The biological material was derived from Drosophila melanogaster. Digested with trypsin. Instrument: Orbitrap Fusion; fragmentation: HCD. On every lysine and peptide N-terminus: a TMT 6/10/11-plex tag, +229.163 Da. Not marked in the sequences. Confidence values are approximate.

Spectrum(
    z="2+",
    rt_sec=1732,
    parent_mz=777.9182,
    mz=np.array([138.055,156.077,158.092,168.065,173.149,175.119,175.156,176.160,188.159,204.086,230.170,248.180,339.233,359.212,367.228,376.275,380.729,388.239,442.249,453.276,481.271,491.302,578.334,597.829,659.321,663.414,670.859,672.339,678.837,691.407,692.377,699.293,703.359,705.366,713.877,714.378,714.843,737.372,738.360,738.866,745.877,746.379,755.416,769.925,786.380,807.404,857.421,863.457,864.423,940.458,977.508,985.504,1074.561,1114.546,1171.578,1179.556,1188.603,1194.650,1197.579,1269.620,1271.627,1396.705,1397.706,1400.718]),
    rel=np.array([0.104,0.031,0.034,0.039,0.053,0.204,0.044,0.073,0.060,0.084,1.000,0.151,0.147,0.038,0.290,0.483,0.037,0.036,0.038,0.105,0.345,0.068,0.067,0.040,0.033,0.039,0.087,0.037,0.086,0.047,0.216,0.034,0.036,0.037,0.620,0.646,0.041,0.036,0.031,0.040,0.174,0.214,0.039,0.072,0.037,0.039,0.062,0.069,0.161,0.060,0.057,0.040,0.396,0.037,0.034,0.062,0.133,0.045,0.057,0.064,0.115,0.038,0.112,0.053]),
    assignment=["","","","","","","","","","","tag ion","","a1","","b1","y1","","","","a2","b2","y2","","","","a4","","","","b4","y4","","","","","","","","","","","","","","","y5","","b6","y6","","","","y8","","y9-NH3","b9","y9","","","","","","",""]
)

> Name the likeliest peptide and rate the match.
HNPIGDNSDK
ID confidence: 99%

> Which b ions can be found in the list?
b1, b2, b4, b6 and b9.

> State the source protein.
Transferrin 2 (Tsf2, Q9VTZ5), residues 199 to 208.

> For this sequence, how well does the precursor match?
The theoretical value, m/z 777.9175, yields a relative error of +1.0 ppm.